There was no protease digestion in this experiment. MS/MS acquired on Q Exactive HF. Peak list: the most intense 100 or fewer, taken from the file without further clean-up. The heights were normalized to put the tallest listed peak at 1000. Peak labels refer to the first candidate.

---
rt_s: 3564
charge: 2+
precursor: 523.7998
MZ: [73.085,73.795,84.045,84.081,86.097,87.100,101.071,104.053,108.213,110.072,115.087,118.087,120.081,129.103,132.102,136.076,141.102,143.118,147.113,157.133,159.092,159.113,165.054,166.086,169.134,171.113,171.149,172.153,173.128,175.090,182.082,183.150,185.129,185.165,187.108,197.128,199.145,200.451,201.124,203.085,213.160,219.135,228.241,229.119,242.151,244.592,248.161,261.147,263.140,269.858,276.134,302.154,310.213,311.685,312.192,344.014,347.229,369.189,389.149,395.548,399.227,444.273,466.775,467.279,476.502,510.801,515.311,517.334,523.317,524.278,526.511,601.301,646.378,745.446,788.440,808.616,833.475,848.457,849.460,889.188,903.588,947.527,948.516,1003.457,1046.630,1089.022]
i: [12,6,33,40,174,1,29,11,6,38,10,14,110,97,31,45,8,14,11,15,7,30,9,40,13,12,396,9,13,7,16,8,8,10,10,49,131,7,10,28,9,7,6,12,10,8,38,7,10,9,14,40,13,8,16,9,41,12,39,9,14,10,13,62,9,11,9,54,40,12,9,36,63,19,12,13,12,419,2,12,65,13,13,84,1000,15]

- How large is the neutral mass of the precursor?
  1045.585 Da. Working: subtract the proton mass 1.00728 from the m/z, then multiply by 2.

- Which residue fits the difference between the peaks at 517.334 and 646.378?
  That is a gap of 129.044, so it matches glutamate (E) (residue mass 129.043).

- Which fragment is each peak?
  imm. E-H2O (84.045) | imm. K-NH3 (84.081) | imm. L/I (86.097) | imm. L/I isotope (87.100) | y1-H2O (129.103) | y1 (147.113) | a2 (171.149) | a2 isotope (172.153) | b2 (199.145) | y2 (248.161) | b3 (302.154) | y3 (347.229) | internal-CVEG (389.149) | internal-VEGI (399.227) | y5 (517.334) | y6 (646.378) | y7 (745.446) | y8 (848.457) | y8 isotope (849.460) | y9 (947.527)

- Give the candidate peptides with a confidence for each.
  VVCVEGIVTK (confidence 0.99)

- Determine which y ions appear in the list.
  y1, y2, y3, y5, y6, y7, y8 and y9.

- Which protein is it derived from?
  DNA replication licensing factor MCM3 (MCM3, P25205), residues 124 to 133.

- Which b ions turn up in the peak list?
  b2 and b3.